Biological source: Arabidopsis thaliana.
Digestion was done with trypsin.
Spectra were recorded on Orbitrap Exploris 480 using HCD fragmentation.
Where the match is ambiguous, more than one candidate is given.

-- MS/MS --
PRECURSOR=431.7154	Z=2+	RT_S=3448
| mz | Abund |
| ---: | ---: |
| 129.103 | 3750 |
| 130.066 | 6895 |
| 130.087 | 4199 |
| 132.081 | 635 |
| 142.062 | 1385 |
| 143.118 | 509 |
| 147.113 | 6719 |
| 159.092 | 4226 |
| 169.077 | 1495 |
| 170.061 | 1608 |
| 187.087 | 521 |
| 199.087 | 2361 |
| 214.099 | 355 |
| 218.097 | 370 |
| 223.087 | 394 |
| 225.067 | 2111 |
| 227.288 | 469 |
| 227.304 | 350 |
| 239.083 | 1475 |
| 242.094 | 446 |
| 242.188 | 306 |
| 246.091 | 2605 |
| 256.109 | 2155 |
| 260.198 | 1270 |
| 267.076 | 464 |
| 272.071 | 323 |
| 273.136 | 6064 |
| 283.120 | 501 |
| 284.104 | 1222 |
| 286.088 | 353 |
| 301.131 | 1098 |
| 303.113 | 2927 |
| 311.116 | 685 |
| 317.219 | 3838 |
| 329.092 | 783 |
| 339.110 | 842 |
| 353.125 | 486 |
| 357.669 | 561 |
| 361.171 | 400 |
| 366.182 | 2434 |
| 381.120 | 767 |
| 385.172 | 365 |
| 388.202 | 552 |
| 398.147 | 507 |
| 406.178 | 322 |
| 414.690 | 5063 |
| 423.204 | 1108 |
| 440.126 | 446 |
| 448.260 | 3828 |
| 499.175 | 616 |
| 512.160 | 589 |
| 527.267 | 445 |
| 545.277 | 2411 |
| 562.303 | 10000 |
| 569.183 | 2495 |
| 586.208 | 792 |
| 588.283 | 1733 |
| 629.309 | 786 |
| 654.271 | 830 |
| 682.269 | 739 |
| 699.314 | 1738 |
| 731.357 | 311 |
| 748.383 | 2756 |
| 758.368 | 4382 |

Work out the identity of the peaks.
147.113 -> y1 +K, 260.198 -> y2 +I, 317.219 -> y3 +G, 448.260 -> y4 +M, 562.303 -> y5 +N, 748.383 -> y6 +W, 301.131 -> b2 +NW, 129.103 -> y1-H2O, 130.087 -> y1-NH3, 242.188 -> y2-H2O, 545.277 -> y5-NH3, 731.357 -> y6-NH3, 366.182 -> y6-NH3++, 283.120 -> b2-H2O, 284.104 -> b2-NH3, 398.147 -> b3-NH3, 586.208 -> b5-NH3, 273.136 -> a2, 423.204 -> precursor-NH3++, 218.097 -> internal NM-CO, 246.091 -> internal NM, 303.113 -> internal NMG, 159.092 -> W immonium

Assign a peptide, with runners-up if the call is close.
NWNMGIK
Confidence: 0.99

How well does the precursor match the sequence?
The m/z should be 431.7156 in theory, so the error is -0.5 ppm.

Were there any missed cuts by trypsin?
No missed sites.